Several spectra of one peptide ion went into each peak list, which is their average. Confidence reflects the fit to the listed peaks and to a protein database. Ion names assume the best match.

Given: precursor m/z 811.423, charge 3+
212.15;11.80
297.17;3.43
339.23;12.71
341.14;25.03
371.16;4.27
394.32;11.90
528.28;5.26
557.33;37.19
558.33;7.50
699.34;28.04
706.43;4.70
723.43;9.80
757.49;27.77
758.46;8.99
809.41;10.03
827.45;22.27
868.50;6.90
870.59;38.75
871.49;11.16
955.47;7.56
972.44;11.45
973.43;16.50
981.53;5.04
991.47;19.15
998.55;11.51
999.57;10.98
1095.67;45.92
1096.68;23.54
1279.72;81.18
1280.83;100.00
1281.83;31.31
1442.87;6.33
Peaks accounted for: y11+ = 1279.72, y9+ = 1095.67, y7+ = 870.59, y4+ = 557.33, b7+ = 699.34, y6+ = 757.49, y9+ isotope = 1096.68, b8+ = 827.45, b9-NH3+ = 973.43, y3+ = 394.32, y8+ = 998.55, b9-H2O+ = 972.44, y7+ isotope = 871.49, b8-H2O+ = 809.41, y6+ isotope = 758.46, y4+ isotope = 558.33, y12+ = 1442.87, y8-NH3+ = 981.53
Leading candidate: NVNQAATQYYPSPQITVYL(+6)QK, secure, 99%
Modifications: a heavy SILAC label on L19; Molecular formula: C104[13C]6H168N28O34; Calculated monoisotopic mass: 2431.2479 Da; Explained intensity: 62%; Bond coverage: 10 of 20; Taxon: Escherichia coli

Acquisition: Organism(s): Escherichia coli. Acquired with HCD fragmentation. Fragment tolerance: 0.5 m/z.